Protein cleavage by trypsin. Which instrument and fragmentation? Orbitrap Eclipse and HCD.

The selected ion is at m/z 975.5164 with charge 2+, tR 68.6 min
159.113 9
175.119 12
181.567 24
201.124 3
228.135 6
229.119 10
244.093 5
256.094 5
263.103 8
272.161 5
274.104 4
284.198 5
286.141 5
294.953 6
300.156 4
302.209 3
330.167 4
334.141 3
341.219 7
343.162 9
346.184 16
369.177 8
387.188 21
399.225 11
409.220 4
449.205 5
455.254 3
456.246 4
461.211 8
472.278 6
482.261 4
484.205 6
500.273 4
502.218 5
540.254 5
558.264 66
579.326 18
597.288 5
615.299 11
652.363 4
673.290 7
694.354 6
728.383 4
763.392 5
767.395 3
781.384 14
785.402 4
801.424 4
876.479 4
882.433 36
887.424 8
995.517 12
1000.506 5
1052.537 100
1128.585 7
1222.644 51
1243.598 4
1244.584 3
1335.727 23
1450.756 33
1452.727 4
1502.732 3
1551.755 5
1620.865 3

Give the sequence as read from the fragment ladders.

Given a precursor m/z of 975.5164 and a charge of 2+, the neutral mass equals 1949.018 Da.

Series: y; read from: C-terminus; start: water plus a proton (19.018):
y1 175.119: +156.101 = R
y3 409.220: +234.101 = a gap that may be A + Y, or F + S, or H + P (this step gives no order)
y 579.326: +170.106 = a gap that may be A + V, or G + L/I (this step gives no order)
y 694.354: +115.028 = D
y 781.384: +87.030 = S
y 882.433: +101.049 = T
y 995.517: +113.084 = L/I
y 1052.537: +57.020 = G
y 1222.644: +170.107 = a gap that may be A + V, or G + L/I (this step gives no order)
y 1335.727: +113.083 = L/I
y 1450.756: +115.029 = D
y 1620.865: +170.109 = a gap that may be A + V, or G + L/I (this step gives no order)
Going from the last y ion to the whole peptide (MH+): 329.16 = residues left unassigned

b series (read from the N-terminus; start 1.007, a proton):
b2 229.119: +228.112 = a gap that may be D + L/I, or E + V, or M + P (this step gives no order)
b3 330.167: +101.048 = T
b4 387.188: +57.021 = G
b5 500.273: +113.085 = L/I
b6 615.299: +115.026 = D
b7 728.383: +113.084 = L/I

The steps fix [gap 228.112]TGLDL[gap 170.107]GLTSD[gap 170.106][gap 234.101]R, where a mass stands for residues that they leave open. I and L are not distinguished.

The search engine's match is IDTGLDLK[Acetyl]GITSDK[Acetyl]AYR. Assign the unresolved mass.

228.112: ID, 228.111 by calculation
170.107: K[Acetyl], 170.106 by calculation
170.106: K[Acetyl], 170.106 by calculation
234.101: AY, 234.100 by calculation
Its calculated mass is 1949.011 Da, and the precursor gives 1949.018.

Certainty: probable
Explained peaks: 1052.537 is y9 | 1222.644 is y10 | 882.433 is y7 | 1450.756 is y12 | 1335.727 is y11 | 387.188 is b4 | 579.326 is y4 | 781.384 is y6 | 175.119 is y1 | 995.517 is y8 | 399.225 is DLK[Acetyl] internal | 615.299 is b6 | 229.119 is b2 | 369.177 is b4-H2O | 341.219 is LK[Acetyl]G internal | 472.278 is a5 | 228.135 is K[Acetyl]G internal | 694.354 is y5 | 286.141 is DK[Acetyl] internal | 597.288 is b6-H2O | 284.198 is LK[Acetyl] internal | 256.094 is DTG-H2O internal | 272.161 is TGL internal | 274.104 is DTG internal | 482.261 is b5-H2O | 728.383 is b7 | 456.246 is DLK[Acetyl]G internal | 409.220 is y3 | 500.273 is b5 | 330.167 is b3 | 1620.865 is y14 | 201.124 is a2